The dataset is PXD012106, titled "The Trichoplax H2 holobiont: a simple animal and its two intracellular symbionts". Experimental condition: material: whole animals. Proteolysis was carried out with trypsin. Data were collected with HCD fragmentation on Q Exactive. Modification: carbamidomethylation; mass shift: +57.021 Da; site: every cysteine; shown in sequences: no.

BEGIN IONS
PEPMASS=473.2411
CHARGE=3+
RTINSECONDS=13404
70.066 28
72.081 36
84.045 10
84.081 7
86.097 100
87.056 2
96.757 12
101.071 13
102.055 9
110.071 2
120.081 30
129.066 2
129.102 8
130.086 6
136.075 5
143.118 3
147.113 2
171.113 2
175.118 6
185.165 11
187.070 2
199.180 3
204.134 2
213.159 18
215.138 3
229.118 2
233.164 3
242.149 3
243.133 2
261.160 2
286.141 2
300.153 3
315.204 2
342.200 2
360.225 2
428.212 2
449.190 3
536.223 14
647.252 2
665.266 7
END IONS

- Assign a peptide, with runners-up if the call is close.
  GALIDAVLESCNR
Reliability: 99%

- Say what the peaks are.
  72.081 imm. V, 84.045 imm. E-18, 86.097 imm. L/I, 87.056 imm. N, 101.071 a2, 102.055 imm. E, 129.066 b2, 143.118 internal AV-28, 171.113 internal AV, 175.118 y1, 185.165 internal VL-28, 187.070 internal DA, 213.159 internal VL, 215.138 internal LE-28, 229.118 internal ID, 242.149 b3, 243.133 internal LE, 286.141 internal DAV, 300.153 internal IDA, 342.200 internal LID, 449.190 y3, 536.223 y4, 647.252 y5-18, 665.266 y5

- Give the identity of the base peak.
  That peak, m/z 86.097, is imm. L/I: the immonium ion of leucine or isoleucine.

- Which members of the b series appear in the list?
  b2 and b3.